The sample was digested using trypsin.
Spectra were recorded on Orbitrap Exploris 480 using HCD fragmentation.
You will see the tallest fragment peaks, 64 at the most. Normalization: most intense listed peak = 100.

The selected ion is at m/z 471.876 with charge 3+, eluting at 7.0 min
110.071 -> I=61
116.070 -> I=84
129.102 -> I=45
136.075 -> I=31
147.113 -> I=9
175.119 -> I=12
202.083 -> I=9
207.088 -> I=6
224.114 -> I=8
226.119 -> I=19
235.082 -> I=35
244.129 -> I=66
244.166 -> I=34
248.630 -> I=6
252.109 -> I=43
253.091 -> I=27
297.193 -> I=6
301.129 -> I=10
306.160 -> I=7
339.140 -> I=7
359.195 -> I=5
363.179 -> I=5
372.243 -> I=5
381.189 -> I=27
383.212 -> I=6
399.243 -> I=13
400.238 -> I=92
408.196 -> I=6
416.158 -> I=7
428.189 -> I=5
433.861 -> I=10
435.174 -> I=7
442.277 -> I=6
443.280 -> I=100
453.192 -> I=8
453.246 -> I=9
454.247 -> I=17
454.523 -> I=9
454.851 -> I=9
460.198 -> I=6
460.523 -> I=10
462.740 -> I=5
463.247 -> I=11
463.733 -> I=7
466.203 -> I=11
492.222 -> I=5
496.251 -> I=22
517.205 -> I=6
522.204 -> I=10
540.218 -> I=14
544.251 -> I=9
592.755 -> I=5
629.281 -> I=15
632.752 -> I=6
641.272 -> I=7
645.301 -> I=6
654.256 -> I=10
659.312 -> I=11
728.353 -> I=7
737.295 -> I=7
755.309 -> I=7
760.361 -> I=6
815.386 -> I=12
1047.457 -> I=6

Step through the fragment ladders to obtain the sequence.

For the precursor at m/z 471.876 in charge state 3+, the neutral mass is 1412.606 Da.

Reading from the C-terminal end, the y series starts at water plus a proton (19.018):
y1 116.070: +97.052 = P
y2 244.166: +128.096 = K
y3 359.195: +115.029 = D
y4 496.251: +137.056 = H
y5 659.312: +163.061 = Y
y6 760.361: +101.049 = T
Intact peptide (MH+) less the final y ion: 653.25 = a gap of unknown composition

Starting from a proton (1.007), the b series reads from the N-terminus:
b2 252.109: +251.102 = a gap that may be H + N (this step gives no order)
b3 339.140: +87.031 = S
b4 453.192: +114.052 = N
b5 540.218: +87.026 = S
b6 654.256: +114.038 = N
b7 755.309: +101.053 = T

Sequence with mass gaps: {251.102}SNSNTYHDKP.

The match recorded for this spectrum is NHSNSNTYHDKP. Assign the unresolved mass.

Gap 251.102 -> NH (251.102)
Peptide mass: 1412.607 Da (calculated).

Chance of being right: 99%
Peak annotations: 110.07 = immonium H | 116.07 = y1 | 136.08 = immonium Y | 224.11 = a2 | 235.08 = b2-NH3 | 244.17 = y2 | 248.63 = y4^2 | 252.11 = b2 | 339.14 = b3 | 359.20 = y3 | 381.19 = int HDK | 416.16 = int YHD | 433.86 = y11^3 | 435.17 = b4-H2O | 453.19 = b4 | 466.20 = precursor-NH3^3 | 496.25 = y4 | 517.21 = int TYHD | 522.20 = b5-H2O | 540.22 = b5 | 544.25 = int YHDK | 641.27 = b11-NH3^2 | 654.26 = b6 | 659.31 = y5 | 737.30 = b7-H2O | 755.31 = b7 | 760.36 = y6